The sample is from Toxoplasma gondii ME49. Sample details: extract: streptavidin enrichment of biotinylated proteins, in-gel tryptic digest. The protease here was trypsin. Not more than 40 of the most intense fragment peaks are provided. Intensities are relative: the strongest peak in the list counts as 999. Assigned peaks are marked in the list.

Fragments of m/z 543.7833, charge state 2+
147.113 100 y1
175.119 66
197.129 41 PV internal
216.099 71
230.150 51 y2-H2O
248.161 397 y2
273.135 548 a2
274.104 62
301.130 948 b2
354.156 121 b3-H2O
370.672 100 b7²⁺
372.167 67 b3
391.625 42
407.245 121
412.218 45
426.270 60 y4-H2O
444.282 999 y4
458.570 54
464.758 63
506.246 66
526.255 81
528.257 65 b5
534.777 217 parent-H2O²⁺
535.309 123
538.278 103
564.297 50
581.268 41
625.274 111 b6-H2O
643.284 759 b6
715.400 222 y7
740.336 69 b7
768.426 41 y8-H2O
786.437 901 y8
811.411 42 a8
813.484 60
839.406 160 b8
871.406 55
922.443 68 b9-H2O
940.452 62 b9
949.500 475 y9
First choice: HYAGVDPVTK
Reliability: high, 99%
Modifications: none
Precursor error: +1.4 ppm
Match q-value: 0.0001
From protein: Chorein N-terminal domain-containing protein (TGME49_291180, S8F0C5)
Protein positions: 1691-1700
Taxon: Toxoplasma gondii
Neutral mass: 1085.552 Da
Stretches of unproven order: G4-V5